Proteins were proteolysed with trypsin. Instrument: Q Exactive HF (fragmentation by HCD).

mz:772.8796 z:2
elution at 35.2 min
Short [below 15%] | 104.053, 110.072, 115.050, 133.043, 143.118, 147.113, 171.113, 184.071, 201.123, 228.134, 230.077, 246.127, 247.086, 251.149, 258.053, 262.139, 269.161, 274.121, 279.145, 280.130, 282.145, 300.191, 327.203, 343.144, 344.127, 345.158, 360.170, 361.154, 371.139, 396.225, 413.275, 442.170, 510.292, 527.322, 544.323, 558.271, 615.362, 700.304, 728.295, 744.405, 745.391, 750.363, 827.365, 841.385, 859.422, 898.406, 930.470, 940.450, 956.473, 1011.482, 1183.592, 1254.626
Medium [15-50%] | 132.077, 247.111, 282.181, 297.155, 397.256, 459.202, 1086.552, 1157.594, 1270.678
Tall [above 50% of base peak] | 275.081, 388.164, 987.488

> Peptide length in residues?
14 residues.

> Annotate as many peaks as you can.
147.113 y1
397.256 y3
544.323 y4
615.362 y5
744.405 y6
859.422 y7
930.470 y8
987.488 y9
1086.552 y10
1157.594 y11
1270.678 y12
275.081 b2
388.164 b3
459.202 b4
558.271 b5
258.053 b2-NH3
371.139 b3-NH3
442.170 b4-NH3
247.086 a2
360.170 a3
143.118 internal-AV-CO
171.113 internal-AV
228.134 internal-AVG
246.127 internal-C(+57.02)L-CO
251.149 internal-HI
274.121 internal-C(+57.02)L
345.158 internal-C(+57.02)LA
110.072 imm(H)
133.043 imm(C(cam))

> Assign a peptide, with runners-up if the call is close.
NC(+57.02)LAVGADEAFHIK
Est. probability: 99%

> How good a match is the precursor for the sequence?
Error -0.4 ppm vs. calculated m/z 772.8799.

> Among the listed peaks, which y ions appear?
y1, y3, y4, y5, y6, y7, y8, y9, y10, y11 and y12.

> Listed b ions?
b2, b3, b4 and b5.